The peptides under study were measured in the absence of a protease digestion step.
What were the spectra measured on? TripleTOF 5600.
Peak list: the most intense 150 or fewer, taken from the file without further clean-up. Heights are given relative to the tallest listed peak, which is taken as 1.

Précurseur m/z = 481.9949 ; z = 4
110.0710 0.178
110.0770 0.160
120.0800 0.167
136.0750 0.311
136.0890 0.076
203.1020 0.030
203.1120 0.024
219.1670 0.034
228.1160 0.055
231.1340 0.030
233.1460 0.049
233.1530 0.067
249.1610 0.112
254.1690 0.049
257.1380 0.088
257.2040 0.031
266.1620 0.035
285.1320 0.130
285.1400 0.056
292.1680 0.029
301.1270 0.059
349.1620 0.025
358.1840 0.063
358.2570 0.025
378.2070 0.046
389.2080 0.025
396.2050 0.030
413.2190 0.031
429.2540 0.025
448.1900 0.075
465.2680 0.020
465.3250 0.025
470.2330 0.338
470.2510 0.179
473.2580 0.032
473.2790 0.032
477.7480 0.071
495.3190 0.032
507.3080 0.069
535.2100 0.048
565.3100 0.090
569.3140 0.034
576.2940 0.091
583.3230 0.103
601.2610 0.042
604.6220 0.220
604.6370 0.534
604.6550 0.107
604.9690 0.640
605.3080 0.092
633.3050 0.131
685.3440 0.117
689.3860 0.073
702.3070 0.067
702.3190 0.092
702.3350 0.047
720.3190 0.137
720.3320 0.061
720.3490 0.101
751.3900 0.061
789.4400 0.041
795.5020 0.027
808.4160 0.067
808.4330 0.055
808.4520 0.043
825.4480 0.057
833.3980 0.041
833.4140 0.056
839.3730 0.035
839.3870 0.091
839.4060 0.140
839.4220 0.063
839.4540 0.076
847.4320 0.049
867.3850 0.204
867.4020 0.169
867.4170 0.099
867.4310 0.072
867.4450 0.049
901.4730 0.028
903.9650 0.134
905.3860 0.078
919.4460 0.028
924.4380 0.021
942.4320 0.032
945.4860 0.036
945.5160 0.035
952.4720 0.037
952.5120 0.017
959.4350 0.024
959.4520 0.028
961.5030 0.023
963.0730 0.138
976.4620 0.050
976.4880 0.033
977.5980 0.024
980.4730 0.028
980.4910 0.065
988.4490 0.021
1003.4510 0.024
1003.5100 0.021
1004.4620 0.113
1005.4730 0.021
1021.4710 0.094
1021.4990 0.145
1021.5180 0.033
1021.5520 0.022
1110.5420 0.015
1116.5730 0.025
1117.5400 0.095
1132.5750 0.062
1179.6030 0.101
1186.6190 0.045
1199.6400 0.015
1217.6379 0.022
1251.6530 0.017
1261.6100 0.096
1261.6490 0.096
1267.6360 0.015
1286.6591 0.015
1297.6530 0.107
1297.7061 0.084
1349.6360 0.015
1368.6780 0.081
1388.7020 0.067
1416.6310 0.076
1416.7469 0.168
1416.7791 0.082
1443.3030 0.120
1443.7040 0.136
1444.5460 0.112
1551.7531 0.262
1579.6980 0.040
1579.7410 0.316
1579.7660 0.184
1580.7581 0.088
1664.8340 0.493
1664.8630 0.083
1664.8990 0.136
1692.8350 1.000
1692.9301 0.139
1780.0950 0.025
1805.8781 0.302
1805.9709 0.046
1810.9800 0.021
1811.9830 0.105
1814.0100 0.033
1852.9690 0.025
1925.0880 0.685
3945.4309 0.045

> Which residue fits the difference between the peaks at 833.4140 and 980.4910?
It works out to 147.0770, which fits phenylalanine (F) (residue mass 147.0684).

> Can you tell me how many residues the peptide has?
Peptide length = 15 residues.

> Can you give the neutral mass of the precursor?
Neutral mass: 1923.950 Da; formula: (m/z − 1.00728) × 4.

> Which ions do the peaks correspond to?
233.15 (y2 +LT), 808.43 (y6), 945.49 (y7 +H), 473.26 (y7²⁺), 1179.60 (y9 +SF), 604.64 (y14³⁺), 583.32 (b5), 292.17 (b5²⁺), 833.41 (b7 +YS), 980.49 (b8 +F), 1117.54 (b9 +H), 1692.84 (b13), 1805.88 (b14 +L), 378.21 (y3-H2O), 396.21 (y6-NH3²⁺), 720.35 (y11-H2O²⁺), 565.31 (b5-H2O), 1664.83 (a13), 477.75 (prec-NH3⁴⁺), 576.29 (KFHY internal), 633.31 (PRTDY internal), 720.33 (PRTDYS internal), 110.07 (immonium H), 120.08 (immonium F), 136.08 (immonium Y), 604.97 (y14³⁺ iso1), 605.31 (y14³⁺ iso2)

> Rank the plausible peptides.
LPRTDYSFHKFHYLT (99%)

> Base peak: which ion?
It is b13 at m/z 1692.8350: the first 13 residues (LPRTDYSFHKFHY), charge 1+.

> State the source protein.
HLA class II histocompatibility antigen, DP alpha 1 chain (HLA-DPA1, P20036), residues 169 to 183.